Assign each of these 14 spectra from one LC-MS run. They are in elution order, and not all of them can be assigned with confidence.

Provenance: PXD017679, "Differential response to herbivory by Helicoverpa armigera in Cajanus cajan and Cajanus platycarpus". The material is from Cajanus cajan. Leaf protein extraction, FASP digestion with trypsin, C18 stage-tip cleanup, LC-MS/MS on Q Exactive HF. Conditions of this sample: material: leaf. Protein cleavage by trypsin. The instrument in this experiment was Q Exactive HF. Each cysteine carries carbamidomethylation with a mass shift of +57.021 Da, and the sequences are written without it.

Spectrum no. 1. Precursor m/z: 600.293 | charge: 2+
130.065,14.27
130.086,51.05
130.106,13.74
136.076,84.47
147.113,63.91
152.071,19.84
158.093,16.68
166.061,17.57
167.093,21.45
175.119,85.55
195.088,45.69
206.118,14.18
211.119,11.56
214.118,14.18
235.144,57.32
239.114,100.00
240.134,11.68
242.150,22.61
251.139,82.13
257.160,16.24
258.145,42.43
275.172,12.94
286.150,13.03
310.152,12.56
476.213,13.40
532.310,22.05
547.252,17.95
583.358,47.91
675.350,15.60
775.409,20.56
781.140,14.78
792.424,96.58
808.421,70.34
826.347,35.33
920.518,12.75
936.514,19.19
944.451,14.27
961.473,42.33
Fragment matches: y1 +K at 147.113, y2 +Q at 275.172, y6 at 775.409, y8 +AD at 961.473, b2 +TH at 239.114, b3 +A at 310.152, b7 at 826.347, y1-NH3 at 130.086, y2-H2O at 257.160, y2-NH3 at 258.145, y8-NH3 at 944.451, a2 at 211.119
Best match: THADTWNVQK
Conf.: 95%
Alternatives: n/a
Calculated mass: 1198.5731 Da; Backbone bonds with an ion: 6 of 9

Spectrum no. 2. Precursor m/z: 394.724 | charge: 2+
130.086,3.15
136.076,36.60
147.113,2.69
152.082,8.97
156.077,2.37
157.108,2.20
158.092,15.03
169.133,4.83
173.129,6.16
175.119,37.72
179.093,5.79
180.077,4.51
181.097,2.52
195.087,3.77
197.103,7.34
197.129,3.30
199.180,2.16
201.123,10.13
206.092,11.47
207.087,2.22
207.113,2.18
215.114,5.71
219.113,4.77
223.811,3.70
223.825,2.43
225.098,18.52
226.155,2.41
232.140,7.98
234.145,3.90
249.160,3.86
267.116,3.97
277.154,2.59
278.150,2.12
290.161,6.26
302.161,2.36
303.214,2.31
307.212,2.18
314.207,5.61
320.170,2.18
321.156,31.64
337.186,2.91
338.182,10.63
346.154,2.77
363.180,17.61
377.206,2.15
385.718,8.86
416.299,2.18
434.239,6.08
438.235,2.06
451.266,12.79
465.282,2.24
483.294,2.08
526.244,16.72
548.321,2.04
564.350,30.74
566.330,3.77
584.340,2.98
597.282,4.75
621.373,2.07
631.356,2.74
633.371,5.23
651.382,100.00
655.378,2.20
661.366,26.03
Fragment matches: nothing assigned
Best match: no reliable match

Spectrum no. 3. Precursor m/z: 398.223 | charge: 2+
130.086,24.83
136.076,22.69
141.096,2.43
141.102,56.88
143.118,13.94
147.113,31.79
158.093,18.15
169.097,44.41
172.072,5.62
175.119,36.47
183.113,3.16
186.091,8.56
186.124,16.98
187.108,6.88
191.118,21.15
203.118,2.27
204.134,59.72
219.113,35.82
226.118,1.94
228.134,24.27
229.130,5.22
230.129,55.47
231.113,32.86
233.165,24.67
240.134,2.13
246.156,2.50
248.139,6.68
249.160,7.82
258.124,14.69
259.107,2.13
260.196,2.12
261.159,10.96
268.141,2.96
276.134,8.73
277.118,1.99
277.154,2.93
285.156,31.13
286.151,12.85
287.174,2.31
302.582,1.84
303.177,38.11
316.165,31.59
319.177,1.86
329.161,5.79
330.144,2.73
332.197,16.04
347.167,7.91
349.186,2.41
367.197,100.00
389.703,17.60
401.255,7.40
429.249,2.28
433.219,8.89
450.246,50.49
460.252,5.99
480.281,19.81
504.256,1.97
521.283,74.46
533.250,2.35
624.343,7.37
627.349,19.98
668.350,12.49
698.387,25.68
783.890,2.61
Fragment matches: nothing assigned
Best match: no reliable match

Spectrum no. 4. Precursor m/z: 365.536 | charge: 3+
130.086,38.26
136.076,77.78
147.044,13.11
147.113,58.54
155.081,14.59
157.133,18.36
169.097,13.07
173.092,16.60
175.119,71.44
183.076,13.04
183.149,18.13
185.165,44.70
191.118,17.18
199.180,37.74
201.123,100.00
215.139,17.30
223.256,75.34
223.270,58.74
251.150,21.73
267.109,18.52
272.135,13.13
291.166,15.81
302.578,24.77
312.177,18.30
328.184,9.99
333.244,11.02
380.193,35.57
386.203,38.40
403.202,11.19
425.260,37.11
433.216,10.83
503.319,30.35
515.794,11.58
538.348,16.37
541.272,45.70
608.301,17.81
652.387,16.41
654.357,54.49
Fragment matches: nothing assigned
Best match: no confident match

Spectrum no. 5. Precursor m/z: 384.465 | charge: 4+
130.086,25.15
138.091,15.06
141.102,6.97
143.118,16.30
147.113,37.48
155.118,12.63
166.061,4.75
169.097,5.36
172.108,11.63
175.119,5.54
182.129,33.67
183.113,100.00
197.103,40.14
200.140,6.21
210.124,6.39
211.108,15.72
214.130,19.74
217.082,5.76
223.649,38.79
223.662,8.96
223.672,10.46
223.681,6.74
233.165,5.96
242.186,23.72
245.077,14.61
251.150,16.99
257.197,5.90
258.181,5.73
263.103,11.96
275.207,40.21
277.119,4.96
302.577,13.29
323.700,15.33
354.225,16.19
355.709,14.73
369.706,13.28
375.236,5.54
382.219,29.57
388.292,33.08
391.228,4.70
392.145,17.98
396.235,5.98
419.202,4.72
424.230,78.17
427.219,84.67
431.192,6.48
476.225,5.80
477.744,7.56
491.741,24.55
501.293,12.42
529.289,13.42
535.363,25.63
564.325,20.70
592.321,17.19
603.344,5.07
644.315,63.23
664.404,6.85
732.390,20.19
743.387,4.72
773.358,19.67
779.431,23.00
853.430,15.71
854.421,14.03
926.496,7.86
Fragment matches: y1 +K at 147.113, y2 +K at 275.207, y3 +L at 388.292, y4 +F at 535.363, y5 +E at 664.404, y6 +D at 779.431, y7 +F at 926.496, y1-NH3 at 130.086, y2-H2O at 257.197, y2-NH3 at 258.181, y5-H2O²⁺ at 323.700, b2-H2O at 210.124, b2-NH3 at 211.108, b4-NH3 at 424.230, b6-NH3 at 592.321, b7-H2O²⁺ at 369.706, b8-H2O at 853.430, b8-NH3 at 854.421, b8-H2O²⁺ at 427.219, b9-H2O²⁺ at 491.741, a2 at 200.140, int. PA-CO at 141.102, int. PA at 169.097, int. GR at 214.130, int. DE-CO at 217.082, int. LK at 242.186, int. DE at 245.077, int. FD at 263.103, int. EF at 277.119, int. GRPA at 382.219, int. FDE at 392.145, int. PAFD at 431.192
Best match: QVGRPAFDEFLKK
Conf.: 99%
Alternatives: n/a
Calculated mass: 1533.8304 Da; Backbone bonds with an ion: 7 of 12

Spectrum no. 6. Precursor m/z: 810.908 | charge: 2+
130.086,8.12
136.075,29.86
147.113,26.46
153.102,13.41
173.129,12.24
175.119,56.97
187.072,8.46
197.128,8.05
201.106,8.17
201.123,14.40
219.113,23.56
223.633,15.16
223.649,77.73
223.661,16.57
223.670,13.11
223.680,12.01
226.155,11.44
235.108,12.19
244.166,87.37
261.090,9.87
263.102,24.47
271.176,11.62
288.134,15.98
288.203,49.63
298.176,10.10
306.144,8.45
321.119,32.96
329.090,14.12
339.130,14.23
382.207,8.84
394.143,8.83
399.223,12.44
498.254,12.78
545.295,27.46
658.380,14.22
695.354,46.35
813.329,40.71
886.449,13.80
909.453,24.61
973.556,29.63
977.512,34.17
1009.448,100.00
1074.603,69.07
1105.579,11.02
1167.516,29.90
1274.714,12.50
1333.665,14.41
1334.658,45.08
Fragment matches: y1 +K at 147.113, y2 +P at 244.166, y5 +TAE at 545.295, y6 +I at 658.380, y9 +TLT at 973.556, y10 +T at 1074.603, y12 +TV at 1274.714, b2 +EG at 187.072, y1-NH3 at 130.086, y2-H2O at 226.155, b3-H2O at 329.090
Best match: EGCTVTTLTITAEPK
Conf.: 95%
Alternatives: n/a
Calculated mass: 1619.8076 Da; Backbone bonds with an ion: 8 of 14

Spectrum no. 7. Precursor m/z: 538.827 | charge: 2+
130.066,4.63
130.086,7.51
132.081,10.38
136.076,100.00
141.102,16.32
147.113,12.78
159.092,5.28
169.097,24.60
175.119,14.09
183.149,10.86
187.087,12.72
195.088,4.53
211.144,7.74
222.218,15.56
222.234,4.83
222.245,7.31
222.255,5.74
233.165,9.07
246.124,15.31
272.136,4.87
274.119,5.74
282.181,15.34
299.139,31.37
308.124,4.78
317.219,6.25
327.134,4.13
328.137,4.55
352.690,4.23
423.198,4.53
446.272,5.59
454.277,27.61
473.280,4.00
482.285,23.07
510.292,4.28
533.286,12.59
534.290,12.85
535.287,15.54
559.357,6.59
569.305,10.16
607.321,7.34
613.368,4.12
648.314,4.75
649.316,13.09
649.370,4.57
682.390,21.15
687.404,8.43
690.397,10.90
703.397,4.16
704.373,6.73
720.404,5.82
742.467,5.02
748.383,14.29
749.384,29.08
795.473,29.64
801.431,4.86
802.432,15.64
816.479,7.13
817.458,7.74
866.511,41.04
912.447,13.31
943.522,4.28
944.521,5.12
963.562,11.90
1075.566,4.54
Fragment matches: y1 +K at 147.113, y4 +YSL at 510.292, y7 +RSI at 866.511, y8 +P at 963.562, y8²⁺ at 482.285, b2 +LP at 211.144, b4 +RS at 454.277, b7 +IYS at 817.458, y1-NH3 at 130.086, y8-H2O²⁺ at 473.280, a2 at 183.149, int. PRSIYS at 704.373, imm. Y at 136.076
Best match: LPRSIYSLK
Conf.: 80%
Alternatives: n/a

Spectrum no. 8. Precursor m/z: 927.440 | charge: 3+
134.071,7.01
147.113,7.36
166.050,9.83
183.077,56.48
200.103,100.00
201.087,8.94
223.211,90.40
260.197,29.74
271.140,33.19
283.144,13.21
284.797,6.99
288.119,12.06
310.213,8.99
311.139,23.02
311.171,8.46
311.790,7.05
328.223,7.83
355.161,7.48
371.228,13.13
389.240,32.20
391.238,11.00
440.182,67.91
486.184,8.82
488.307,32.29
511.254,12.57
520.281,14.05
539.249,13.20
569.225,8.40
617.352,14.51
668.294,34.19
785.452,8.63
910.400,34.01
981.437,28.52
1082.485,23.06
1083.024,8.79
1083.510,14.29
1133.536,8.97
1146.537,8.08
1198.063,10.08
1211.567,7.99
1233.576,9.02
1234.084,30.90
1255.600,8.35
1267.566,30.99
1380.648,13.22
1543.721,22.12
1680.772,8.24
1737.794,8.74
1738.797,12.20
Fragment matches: nothing assigned
Best match: no reliable match

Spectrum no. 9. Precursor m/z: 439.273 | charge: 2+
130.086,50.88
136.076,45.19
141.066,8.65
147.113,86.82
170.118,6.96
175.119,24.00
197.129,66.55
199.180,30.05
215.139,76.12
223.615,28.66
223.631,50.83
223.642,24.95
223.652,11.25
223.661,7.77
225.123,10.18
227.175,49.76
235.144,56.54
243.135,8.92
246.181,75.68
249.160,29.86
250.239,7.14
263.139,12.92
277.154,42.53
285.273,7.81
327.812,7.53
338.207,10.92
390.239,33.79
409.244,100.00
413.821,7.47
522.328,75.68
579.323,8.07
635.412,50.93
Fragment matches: y1 +K at 147.113, y2 +V at 246.181, y3 +Y at 409.244, y4 +L at 522.328, y5 +L at 635.412, b2 +EL at 243.135, y1-NH3 at 130.086, b2-H2O at 225.123, b3-H2O at 338.207, a2 at 215.139, int. LL-CO at 199.180, int. LL at 227.175, int. YV-CO at 235.144, int. LY-CO at 249.160, int. YV at 263.139, int. LY at 277.154, int. LLY at 390.239, imm. Y at 136.076
Best match: ELLLYVK
Conf.: 90%
Alternatives: n/a
Calculated mass: 876.5321 Da; Backbone bonds with an ion: 5 of 6

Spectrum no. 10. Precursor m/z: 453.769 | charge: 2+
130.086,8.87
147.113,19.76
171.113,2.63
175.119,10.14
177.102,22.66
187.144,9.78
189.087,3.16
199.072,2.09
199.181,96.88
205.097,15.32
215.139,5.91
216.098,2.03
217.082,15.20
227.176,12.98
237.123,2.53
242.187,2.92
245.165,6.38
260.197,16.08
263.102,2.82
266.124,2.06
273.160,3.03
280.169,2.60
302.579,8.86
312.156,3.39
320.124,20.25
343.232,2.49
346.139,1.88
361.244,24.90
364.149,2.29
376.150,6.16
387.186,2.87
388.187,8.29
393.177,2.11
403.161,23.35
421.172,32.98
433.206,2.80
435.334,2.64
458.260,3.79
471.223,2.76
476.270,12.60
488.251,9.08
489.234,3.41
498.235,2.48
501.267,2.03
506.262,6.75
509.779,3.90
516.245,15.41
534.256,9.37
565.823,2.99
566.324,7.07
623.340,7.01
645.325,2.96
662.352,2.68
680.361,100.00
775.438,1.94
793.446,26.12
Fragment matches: y1 +K at 147.113, y2 +L at 260.197, y4 +ES at 476.270, y5 +F at 623.340, y6 +G at 680.361, y7 +L at 793.446, b2 +LL at 227.176, y1-NH3 at 130.086, y2-H2O at 242.187, y4-H2O at 458.260, y6-H2O at 662.352, y7-H2O at 775.438, a2 at 199.181, int. LG at 171.113, int. GF-CO at 177.102, int. ES-CO at 189.087, int. ES-H2O at 199.072, int. GF at 205.097, int. ES at 217.082, int. FES-H2O at 346.139, int. FES at 364.149, int. GFES at 421.172
Best match: LLGFESLK
Conf.: 98%
Alternatives: n/a
Calculated mass: 905.5222 Da; Backbone bonds with an ion: 6 of 7

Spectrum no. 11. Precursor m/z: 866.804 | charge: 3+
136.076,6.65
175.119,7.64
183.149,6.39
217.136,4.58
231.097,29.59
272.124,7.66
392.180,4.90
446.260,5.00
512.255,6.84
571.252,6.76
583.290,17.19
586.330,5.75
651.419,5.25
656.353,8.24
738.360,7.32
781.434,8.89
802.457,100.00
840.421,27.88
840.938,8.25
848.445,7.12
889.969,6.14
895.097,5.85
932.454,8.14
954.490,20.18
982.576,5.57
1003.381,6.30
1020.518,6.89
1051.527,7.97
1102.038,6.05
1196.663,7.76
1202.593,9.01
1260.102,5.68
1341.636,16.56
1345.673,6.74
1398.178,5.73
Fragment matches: nothing assigned
Best match: unidentified

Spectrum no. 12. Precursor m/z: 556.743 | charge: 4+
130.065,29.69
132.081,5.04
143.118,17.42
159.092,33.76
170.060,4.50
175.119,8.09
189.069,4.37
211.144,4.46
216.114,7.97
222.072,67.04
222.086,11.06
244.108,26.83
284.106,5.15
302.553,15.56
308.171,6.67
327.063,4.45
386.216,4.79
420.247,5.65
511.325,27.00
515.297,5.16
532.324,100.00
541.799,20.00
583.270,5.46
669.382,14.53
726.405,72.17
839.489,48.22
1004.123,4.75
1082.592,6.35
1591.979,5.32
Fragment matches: nothing assigned
Best match: no confident match

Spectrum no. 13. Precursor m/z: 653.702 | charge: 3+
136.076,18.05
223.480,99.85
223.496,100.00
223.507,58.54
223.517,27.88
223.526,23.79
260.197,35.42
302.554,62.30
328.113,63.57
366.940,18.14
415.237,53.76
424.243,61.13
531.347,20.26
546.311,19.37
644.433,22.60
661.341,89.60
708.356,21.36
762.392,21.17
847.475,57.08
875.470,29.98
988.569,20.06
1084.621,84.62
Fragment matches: y2 +LK at 260.197, y5 +ATV at 531.347, y6 +L at 644.433, y10 at 1084.621, b5 at 546.311, b6 +D at 661.341, b7 +T at 762.392, b8 +L at 875.470, a8 at 847.475, int. PDD at 328.113
Best match: RGGFKDTLPDDLLATVLK
Conf.: 90%
Alternatives: n/a
Calculated mass: 1958.0837 Da; Backbone bonds with an ion: 7 of 17

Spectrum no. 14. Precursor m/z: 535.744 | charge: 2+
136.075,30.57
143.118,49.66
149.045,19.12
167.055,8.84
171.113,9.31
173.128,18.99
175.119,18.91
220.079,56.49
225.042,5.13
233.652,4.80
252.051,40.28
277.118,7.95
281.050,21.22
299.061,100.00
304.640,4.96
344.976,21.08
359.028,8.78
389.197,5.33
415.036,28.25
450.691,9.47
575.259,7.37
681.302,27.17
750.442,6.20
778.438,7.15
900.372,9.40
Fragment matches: nothing assigned
Best match: none found